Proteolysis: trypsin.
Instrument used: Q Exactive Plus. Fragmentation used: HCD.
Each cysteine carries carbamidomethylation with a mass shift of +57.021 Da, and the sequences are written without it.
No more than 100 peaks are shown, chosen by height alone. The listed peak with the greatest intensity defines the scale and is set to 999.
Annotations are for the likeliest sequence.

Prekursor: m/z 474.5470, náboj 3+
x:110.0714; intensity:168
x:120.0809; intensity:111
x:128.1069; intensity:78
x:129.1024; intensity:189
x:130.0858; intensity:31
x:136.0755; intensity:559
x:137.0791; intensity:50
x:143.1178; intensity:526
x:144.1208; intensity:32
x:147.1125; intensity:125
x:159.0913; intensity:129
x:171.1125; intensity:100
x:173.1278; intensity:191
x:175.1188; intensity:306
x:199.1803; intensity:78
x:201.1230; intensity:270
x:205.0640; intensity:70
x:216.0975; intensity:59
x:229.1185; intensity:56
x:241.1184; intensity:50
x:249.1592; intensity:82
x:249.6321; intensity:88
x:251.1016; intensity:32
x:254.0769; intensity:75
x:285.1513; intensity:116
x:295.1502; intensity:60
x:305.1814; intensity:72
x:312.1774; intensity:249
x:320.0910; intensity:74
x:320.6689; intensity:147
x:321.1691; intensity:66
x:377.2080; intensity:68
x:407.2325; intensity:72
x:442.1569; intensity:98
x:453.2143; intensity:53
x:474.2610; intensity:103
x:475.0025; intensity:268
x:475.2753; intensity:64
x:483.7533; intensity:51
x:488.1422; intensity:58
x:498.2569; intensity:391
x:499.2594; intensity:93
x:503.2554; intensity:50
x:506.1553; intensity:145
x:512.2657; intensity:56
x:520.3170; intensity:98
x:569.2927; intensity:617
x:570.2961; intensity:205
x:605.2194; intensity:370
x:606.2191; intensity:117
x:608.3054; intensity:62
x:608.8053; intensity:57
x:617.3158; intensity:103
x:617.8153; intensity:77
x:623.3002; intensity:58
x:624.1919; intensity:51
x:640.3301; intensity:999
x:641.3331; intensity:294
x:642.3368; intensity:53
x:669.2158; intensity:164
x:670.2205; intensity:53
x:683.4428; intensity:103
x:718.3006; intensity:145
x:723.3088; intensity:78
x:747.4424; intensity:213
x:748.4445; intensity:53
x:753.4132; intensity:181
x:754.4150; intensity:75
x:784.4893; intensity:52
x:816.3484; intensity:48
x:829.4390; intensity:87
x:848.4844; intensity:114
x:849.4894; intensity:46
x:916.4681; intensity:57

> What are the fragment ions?
y1 (175.1188) | y2 (312.1774) | y3 (498.2569) | y3++ (249.6321) | y4 (569.2927) | y4++ (285.1513) | y5 (640.3301) | y5++ (320.6689) | y6 (753.4132) | y6++ (377.2080) | b2 (205.0640) | b3 (320.0910) | b5 (506.1553) | b6 (669.2158) | y2-NH3 (295.1502) | y3-NH3++ (241.1184) | y5-NH3 (623.3002) | b5-CH4SO (442.1569) | b5-H2O (488.1422) | b6-CH4SO (605.2194) | b7-CH4SO (718.3006) | parent-CH4SO+++ (453.2143) | H immonium (110.0714) | Y immonium (136.0755) | W immonium (159.0913) | Y immonium isotope (137.0791) | y5++ isotope (321.1691) | y3 isotope (499.2594) | y4 isotope (570.2961) | b6-CH4SO isotope (606.2191) | y5 isotope (641.3331) | y5 2nd isotope (642.3368) | b6 isotope (670.2205) | y6 isotope (754.4150)

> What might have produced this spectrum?
1. M[Oxidation]GDADYLAAWHR (99%)

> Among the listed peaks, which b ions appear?
b2, b3, b5 and b6.

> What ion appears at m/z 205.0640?
Ion: b2. m/z: 205.0640. Corresponds to the first 2 residues (MG), charge 1+.

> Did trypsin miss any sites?
Zero.

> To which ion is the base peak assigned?
What appears at m/z 640.3301 is y5, namely the last 5 residues (AAWHR), charge 1+.